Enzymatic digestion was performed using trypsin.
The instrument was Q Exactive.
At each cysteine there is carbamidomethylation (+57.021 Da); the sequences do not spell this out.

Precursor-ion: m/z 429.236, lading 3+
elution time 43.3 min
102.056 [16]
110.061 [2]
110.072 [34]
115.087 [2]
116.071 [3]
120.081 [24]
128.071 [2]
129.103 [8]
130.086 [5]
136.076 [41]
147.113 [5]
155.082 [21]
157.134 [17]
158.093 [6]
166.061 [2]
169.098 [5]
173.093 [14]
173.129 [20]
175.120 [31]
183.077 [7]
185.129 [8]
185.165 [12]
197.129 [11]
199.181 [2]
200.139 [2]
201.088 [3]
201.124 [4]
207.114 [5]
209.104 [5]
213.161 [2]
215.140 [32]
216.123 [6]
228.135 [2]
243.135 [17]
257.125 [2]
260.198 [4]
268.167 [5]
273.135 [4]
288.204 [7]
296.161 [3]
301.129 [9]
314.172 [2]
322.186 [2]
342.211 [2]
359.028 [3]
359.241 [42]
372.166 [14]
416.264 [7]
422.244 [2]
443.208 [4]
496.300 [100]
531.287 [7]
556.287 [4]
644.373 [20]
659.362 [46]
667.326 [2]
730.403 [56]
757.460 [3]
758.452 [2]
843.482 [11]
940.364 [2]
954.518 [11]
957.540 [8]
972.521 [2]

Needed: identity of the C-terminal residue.
R, that is, arginine.

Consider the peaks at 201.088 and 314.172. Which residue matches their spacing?
A residue mass of 113.084, that of leucine or isoleucine (L/I), matches the observed gap of 113.084.

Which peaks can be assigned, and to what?
* 175.12 = y1 +R
* 288.20 = y2 +I
* 359.24 = y3 +A
* 496.30 = y4 +H
* 659.36 = y5 +Y
* 730.40 = y6 +A
* 843.48 = y7 +L
* 422.24 = y7^2+
* 972.52 = y8 +E
* 201.09 = b2 +EA
* 314.17 = b3 +L
* 443.21 = b4 +E
* 158.09 = y1-NH3
* 342.21 = y3-NH3
* 954.52 = y8-H2O
* 183.08 = b2-H2O
* 296.16 = b3-H2O
* 102.06 = a1
* 173.09 = a2
* 157.13 = int(AL-CO)
* 185.13 = int(AL)
* 209.10 = int(HA)
* 215.14 = int(LE-CO)
* 243.14 = int(LE)
* 273.14 = int(YH-CO)
* 301.13 = int(YH)
* 322.19 = int(HAI)
* 372.17 = int(AYH)
* 110.07 = H immonium
* 136.08 = Y immonium

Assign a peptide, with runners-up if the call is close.
1) EALELAYHAIR | near certain, 99%